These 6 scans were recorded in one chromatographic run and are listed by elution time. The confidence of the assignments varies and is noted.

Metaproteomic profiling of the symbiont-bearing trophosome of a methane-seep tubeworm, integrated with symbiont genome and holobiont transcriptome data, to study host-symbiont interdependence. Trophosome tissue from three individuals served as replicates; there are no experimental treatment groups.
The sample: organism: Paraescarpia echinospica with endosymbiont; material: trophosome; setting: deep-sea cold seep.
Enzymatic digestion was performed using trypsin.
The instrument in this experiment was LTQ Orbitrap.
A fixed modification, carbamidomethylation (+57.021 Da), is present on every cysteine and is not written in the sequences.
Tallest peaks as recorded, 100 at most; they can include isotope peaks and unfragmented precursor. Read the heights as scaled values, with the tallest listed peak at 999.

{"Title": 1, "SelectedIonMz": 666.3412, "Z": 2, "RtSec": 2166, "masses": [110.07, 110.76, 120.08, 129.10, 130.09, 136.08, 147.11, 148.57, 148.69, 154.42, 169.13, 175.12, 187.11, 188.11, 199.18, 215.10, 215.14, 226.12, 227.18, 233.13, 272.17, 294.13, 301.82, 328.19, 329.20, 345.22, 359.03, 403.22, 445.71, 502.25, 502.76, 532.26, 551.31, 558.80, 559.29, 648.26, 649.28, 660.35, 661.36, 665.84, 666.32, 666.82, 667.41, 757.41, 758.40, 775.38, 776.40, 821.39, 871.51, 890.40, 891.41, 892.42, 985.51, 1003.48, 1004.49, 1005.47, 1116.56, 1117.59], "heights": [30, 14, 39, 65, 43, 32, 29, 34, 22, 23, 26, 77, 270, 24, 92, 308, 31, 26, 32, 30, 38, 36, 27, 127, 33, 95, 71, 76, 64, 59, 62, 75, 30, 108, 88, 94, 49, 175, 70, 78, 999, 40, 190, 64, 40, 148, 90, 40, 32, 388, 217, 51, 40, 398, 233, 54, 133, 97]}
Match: DVIIDDKEMPR as its M+1 isotope (prob. 0.99)
Ion assignments:
y1: 175.12
a2: 187.11
a2 isotope: 188.11
internal-II-CO: 199.18
b2: 215.10
internal-II: 227.18
y2: 272.17
b3: 328.19
y3: 403.22
y7 2+: 445.71
y8 2+: 502.25
y8 2+ isotope: 502.76
y4: 532.26
y9 2+: 558.80
y5: 660.35
y5 isotope: 661.36
precursor 2+: 665.84
y6: 775.38
y7: 890.40
y7 isotope: 891.41
y7 2nd isotope: 892.42
y8: 1003.48
y8 isotope: 1004.49
y9: 1116.56

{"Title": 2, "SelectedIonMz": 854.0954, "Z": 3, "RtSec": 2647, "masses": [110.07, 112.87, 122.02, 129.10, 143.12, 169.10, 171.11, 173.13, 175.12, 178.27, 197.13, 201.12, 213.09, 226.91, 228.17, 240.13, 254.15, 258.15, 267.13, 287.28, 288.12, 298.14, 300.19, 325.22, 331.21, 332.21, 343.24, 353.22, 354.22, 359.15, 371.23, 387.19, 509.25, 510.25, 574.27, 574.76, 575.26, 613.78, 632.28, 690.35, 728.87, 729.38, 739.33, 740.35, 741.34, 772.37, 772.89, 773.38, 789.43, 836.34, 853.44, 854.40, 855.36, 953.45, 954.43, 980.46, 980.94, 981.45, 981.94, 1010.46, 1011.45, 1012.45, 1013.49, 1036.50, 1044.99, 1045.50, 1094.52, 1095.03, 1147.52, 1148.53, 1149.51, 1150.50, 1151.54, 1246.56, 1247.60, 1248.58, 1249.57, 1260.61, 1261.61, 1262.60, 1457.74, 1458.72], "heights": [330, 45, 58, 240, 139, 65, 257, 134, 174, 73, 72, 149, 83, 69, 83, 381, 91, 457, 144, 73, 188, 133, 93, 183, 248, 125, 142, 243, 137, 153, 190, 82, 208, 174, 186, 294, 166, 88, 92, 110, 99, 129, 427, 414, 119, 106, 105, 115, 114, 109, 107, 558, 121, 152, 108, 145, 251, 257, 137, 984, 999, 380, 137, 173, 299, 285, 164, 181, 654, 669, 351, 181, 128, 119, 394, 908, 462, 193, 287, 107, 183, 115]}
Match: VASIVKGEDDSPVLHGVDTEGYNR as its M+3 isotope (prob. 0.99)
Ion assignments:
Imm-H: 110.07
a2: 143.12
b2: 171.11
y1: 175.12
b3-H2O: 240.13
b3: 258.15
internal-TEG: 288.12
internal-SIV: 300.19
a4: 343.24
b4-H2O: 353.22
b4: 371.23
y4: 509.25
y4 isotope: 510.25
y10 2+: 574.27
y10 2+ isotope: 574.76
y10 2+ 2nd isotope: 575.26
y13 2+: 728.87
y13 2+ isotope: 729.38
y6: 739.33
y14 2+: 772.37
y7-H2O: 836.34
y8: 953.45
y18 2+: 980.46
y9: 1010.46
y9 isotope: 1011.45
y9 2nd isotope: 1012.45
b21-NH3 2+: 1044.99
b21-NH3 2+ isotope: 1045.50
y10: 1147.52
y10 isotope: 1148.53
y11: 1260.61
y11 isotope: 1261.61
y11 2nd isotope: 1262.60

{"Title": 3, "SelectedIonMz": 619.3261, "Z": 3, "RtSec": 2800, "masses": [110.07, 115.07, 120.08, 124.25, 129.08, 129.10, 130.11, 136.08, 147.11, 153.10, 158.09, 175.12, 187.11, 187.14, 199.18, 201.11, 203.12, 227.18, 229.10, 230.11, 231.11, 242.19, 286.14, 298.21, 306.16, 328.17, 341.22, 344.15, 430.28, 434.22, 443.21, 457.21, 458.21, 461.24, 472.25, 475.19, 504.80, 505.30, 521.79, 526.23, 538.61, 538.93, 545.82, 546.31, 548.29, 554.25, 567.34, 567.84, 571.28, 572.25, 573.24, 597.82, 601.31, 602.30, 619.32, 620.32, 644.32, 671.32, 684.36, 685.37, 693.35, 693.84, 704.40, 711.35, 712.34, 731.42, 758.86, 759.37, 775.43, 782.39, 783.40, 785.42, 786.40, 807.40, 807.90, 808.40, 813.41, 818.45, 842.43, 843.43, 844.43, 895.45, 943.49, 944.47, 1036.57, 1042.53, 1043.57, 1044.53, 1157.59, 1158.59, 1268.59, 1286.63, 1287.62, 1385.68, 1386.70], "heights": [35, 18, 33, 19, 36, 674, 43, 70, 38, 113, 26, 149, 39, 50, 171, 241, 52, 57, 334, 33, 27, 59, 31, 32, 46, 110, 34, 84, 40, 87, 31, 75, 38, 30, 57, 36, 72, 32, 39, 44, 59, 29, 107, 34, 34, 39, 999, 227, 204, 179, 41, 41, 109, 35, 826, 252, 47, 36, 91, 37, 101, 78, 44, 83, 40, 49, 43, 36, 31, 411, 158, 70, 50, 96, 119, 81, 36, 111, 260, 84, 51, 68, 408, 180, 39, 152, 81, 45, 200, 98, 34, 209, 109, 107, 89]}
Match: LKPMVEDVTGTLHQMR as its M+1 isotope (prob. 0.99)
Ion assignments:
Imm-H: 110.07
y1-NH3: 158.09
y1: 175.12
b2: 242.19
y4 2+: 286.14
y2: 306.16
internal-PMV: 328.17
internal-VED: 344.15
y3: 434.22
internal-PMVE: 457.21
internal-PMVE isotope: 458.21
y8 2+: 472.25
internal-MVED: 475.19
y9 2+: 521.79
y4-NH3: 554.25
y4: 571.28
internal-PMVED: 572.25
y5: 684.36
y5 isotope: 685.37
y12 2+: 693.35
y13 2+: 758.86
y13 2+ isotope: 759.37
y6: 785.42
y14 2+: 807.40
b7: 813.41
y7: 842.43
y7 isotope: 843.43
b8-NH3: 895.45
y8: 943.49
y9: 1042.53
y10: 1157.59
y10 isotope: 1158.59
y11-H2O: 1268.59
y11: 1286.63
y11 isotope: 1287.62
y12: 1385.68

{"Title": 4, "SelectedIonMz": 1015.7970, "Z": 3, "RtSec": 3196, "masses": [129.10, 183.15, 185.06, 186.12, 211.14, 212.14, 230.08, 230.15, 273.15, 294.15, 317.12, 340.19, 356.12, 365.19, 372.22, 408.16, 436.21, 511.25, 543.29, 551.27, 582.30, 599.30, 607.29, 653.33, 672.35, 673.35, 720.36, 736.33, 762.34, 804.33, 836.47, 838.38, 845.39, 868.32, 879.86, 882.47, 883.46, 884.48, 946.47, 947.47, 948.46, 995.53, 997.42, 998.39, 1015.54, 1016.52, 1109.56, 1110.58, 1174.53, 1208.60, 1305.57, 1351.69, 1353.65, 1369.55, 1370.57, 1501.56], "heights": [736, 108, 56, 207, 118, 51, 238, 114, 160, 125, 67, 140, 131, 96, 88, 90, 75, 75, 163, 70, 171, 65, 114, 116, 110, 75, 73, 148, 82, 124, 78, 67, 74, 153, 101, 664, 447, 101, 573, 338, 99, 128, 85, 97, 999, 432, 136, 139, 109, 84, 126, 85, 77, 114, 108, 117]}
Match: DNSGKPYMSEEDM[Oxidation]KEIDLPLEGNASMK as its M+1 isotope (prob. 0.45); DNSGKPYM[Oxidation]SEEDMKEIDLPLEGNASMK as its M+1 isotope (prob. 0.40)
Ion assignments under the best match:
y1-H2O: 129.10
b2: 230.08
internal-SGK: 273.15
internal-PLE: 340.19
b4-H2O: 356.12
internal-PLEGN: 511.25
y6: 607.29
y7: 736.33
b7: 762.34
y9: 946.47
y9 isotope: 947.47

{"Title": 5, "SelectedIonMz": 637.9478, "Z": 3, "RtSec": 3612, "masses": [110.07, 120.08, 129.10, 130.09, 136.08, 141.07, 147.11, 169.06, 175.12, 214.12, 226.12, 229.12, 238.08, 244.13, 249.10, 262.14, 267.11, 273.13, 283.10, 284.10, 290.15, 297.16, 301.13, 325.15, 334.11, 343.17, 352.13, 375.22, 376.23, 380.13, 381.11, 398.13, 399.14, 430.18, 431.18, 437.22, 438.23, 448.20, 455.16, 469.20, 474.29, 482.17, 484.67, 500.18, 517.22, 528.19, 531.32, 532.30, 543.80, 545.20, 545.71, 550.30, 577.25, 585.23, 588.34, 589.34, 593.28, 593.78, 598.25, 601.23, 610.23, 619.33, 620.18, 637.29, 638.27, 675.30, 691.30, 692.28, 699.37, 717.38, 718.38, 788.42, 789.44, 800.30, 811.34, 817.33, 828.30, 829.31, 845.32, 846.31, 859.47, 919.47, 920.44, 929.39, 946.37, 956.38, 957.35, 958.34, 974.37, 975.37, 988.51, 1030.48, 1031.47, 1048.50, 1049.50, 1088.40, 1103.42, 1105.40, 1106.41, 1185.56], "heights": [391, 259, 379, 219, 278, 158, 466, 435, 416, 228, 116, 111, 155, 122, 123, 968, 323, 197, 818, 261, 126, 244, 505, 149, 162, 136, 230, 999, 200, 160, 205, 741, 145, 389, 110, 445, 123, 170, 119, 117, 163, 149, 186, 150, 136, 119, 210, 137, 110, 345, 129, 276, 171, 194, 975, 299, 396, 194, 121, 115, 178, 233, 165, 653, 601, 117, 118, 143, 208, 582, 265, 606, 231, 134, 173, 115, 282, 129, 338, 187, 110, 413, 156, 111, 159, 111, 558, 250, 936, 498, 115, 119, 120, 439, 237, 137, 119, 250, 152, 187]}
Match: EGNDFYHEMAEGGVLDK as its M+1 isotope (prob. 0.99)
Ion assignments:
Imm-H: 110.07
Imm-F: 120.08
y1-H2O: 129.10
y1-NH3: 130.09
Imm-Y: 136.08
y1: 147.11
b2-H2O: 169.06
internal-GGV: 214.12
y2-H2O: 244.13
internal-HE-H2O: 249.10
y2: 262.14
internal-HE: 267.11
internal-YH-CO: 273.13
b3-H2O: 283.10
b3-H2O isotope: 284.10
internal-YH: 301.13
y3: 375.22
b4-H2O: 398.13
b4-H2O isotope: 399.14
internal-FYH: 448.20
y4: 474.29
y5: 531.32
b5-H2O: 545.20
internal-FYHE: 577.25
y6: 588.34
y6 isotope: 589.34
y11 2+: 593.28
y11 2+ isotope: 593.78
y7-H2O: 699.37
y7: 717.38
y8: 788.42
b7-H2O: 845.32
b7-NH3: 846.31
y9: 919.47
b8-H2O: 974.37
b8-H2O isotope: 975.37
y10-H2O: 1030.48
y10-NH3: 1031.47
y10: 1048.50
y10 isotope: 1049.50
b9-H2O: 1105.40
b9-H2O isotope: 1106.41
y11: 1185.56

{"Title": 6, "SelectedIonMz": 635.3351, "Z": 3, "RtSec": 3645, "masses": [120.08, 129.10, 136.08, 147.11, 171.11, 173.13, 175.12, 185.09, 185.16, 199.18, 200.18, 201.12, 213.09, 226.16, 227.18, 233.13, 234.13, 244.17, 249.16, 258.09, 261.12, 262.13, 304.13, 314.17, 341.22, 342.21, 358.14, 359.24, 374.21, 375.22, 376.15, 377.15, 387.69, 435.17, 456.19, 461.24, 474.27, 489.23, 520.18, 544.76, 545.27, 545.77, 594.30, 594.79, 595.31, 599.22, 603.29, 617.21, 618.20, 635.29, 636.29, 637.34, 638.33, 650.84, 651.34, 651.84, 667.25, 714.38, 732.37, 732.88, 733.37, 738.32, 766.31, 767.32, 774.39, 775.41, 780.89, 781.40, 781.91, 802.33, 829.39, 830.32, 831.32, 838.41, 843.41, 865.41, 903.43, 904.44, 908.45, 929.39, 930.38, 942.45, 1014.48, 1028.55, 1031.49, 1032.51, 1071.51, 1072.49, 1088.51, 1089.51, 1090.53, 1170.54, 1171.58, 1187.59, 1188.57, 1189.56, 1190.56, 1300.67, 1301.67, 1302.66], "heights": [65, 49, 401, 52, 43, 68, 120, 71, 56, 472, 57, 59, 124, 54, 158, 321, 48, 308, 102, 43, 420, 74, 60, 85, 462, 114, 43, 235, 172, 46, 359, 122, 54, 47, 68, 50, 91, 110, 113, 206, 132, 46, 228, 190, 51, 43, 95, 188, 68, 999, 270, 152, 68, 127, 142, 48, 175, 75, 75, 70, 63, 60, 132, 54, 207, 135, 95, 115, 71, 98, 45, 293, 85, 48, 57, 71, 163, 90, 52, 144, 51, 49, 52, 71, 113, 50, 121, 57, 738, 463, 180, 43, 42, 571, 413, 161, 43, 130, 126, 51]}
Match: ILDPYIVGQEHYDIAR as its M+2 isotope (prob. 0.99)
Ion assignments:
Imm-Y: 136.08
y1: 175.12
internal-DP-CO: 185.09
a2: 199.18
a2 isotope: 200.18
internal-DP: 213.09
b2: 227.18
internal-PY-CO: 233.13
internal-PY-CO isotope: 234.13
internal-PY: 261.12
internal-PY isotope: 262.13
y3-NH3: 342.21
y3: 359.24
internal-PYI: 374.21
internal-PYI isotope: 375.22
internal-DPY: 376.15
internal-DPY isotope: 377.15
y6 2+: 387.69
y4: 474.27
internal-LDPY: 489.23
y9 2+: 544.76
y10 2+: 594.30
y5: 637.34
y5 isotope: 638.33
y11 2+: 650.84
y11 2+ isotope: 651.34
y11 2+ 2nd isotope: 651.84
y12 2+: 732.37
y6: 774.39
y13 2+: 780.89
y14 2+: 838.41
y7: 903.43
y7 isotope: 904.44
y8-NH3: 1014.48
y8: 1031.49
y9-NH3: 1071.51
y9: 1088.51
y9 isotope: 1089.51
y10: 1187.59
y11: 1300.67
y11 isotope: 1301.67
y11 2nd isotope: 1302.66